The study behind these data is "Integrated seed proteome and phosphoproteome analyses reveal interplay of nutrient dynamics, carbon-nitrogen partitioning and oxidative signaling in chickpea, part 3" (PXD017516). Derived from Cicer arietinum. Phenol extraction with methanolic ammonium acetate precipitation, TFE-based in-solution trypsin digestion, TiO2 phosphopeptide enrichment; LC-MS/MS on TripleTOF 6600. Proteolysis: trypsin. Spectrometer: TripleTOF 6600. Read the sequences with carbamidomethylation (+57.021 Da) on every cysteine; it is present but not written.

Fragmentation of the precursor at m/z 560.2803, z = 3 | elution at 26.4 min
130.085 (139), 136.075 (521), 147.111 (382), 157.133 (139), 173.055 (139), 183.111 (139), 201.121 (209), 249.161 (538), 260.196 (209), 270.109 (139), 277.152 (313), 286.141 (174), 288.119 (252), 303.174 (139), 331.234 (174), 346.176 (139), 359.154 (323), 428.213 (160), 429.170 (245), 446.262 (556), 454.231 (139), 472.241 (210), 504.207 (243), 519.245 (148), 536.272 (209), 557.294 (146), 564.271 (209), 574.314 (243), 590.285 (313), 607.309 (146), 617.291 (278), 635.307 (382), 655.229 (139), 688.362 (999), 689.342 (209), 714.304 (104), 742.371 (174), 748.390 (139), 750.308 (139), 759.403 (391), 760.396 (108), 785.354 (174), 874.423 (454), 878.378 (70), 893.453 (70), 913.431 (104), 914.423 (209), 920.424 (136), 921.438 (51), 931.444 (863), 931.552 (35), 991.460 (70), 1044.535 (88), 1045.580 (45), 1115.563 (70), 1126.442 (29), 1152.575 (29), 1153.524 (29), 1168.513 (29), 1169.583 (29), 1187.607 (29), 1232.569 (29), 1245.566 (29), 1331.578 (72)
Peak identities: 147.11: y1; 260.20: y2; 331.23: y3; 446.26: y4; 574.31: y5; 688.36: y6; 759.40: y7; 874.42: y8; 931.44: y9; 1044.54: y10; 1115.56: y11; 277.15: b2; 564.27: b5; 635.31: b6; 748.39: b7; 920.42: b9; 991.46: b10; 130.09: y1-NH3; 557.29: y5-NH3; 742.37: y7-NH3; 913.43: y9-H2O; 914.42: y9-NH3; 1169.58: y12-NH3; 346.18: b3-H2O; 617.29: b6-H2O; 1331.58: b13-NH3; 249.16: a2; 536.27: a5; 607.31: a6; 173.06: int(GD); 183.11: int(LS-H2O); 201.12: int(LS); 270.11: int(SEA-H2O); 286.14: int(LGD); 288.12: int(SEA); 359.15: int(SEAA); 428.21: int(QDAI); 429.17: int(DANQ); 136.08: immonium Y
Call: YLSEAALGDANQDAIK, very strong, 99%
Precursor error: -1.1 ppm; Intensity explained: 79%; Backbone bonds with an ion: 12 of 15; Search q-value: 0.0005; Species: Cicer arietinum; Observed mass: 1677.819 Da